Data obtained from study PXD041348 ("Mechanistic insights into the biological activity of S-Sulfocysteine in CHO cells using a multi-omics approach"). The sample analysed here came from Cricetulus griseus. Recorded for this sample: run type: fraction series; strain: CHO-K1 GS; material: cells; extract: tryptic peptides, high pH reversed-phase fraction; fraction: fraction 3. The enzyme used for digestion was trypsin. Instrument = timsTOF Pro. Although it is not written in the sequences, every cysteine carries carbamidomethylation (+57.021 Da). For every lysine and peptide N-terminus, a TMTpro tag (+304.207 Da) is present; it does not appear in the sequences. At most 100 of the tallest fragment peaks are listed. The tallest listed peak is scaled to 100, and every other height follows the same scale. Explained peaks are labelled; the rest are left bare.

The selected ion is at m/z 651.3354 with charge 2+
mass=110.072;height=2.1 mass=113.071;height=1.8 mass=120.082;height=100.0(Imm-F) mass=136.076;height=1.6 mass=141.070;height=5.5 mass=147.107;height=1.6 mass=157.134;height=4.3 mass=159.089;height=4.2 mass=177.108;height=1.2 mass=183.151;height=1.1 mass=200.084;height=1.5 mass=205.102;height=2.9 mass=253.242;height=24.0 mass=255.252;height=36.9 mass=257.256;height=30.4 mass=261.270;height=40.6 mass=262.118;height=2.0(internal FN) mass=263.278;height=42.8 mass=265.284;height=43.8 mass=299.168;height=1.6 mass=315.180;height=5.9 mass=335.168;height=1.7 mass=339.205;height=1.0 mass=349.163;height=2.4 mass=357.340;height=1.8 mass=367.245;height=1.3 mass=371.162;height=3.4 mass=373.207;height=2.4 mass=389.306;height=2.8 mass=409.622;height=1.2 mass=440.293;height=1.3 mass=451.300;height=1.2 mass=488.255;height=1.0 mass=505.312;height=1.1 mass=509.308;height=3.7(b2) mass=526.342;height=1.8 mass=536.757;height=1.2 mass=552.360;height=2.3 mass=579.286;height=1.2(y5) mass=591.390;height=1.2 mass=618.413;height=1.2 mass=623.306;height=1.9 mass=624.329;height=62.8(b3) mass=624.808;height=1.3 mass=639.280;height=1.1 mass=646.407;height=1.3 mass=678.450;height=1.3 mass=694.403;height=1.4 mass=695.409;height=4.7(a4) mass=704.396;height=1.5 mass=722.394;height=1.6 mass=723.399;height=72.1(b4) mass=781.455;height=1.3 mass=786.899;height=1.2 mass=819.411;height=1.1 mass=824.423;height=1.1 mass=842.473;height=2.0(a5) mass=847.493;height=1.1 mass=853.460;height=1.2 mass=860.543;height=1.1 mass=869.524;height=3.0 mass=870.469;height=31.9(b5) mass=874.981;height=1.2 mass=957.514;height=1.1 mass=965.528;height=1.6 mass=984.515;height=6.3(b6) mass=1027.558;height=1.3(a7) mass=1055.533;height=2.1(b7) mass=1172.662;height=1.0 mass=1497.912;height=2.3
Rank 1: GFDVFNALD
Est. probability: 95%
Alternatives: none
Elemental formula: C54[13C]7H89N11[15N]2O18; Calculated monoisotopic mass: 1300.6624 Da; Mass error: -4.7 ppm; Share of listed intensity explained: 48%; Bonds covered: 6 of 8; Observed mass: 1300.656 Da